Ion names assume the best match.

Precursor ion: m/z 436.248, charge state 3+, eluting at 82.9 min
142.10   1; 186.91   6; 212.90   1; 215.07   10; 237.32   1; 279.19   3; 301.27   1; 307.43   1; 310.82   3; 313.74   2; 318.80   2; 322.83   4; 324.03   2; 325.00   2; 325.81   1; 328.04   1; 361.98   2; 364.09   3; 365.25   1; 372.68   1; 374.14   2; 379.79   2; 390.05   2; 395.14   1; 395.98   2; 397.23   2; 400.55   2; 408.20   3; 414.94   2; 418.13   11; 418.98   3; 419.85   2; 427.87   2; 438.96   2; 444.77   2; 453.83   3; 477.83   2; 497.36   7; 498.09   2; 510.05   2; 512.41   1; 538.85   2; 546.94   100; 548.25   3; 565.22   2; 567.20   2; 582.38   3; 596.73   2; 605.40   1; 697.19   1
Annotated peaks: 186.91 is a2, 215.07 is b2, 497.36 is y8^2+, 546.94 is y9^2+
Candidate: TIVVGDRFPFR - 98%
Mods: none; Calculated mass: 1305.7194 Da; Share of listed intensity explained: 56%; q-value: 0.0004; Neutral mass: 1305.722 Da

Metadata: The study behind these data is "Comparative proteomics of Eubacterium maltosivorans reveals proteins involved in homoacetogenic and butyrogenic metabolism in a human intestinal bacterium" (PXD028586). Sample origin: Eubacterium maltosivorans. Digest: trypsin. Fragmentation by CID; spectra measured on LTQ Orbitrap. Fragment masses are of low resolution, good to about 0.5 m/z.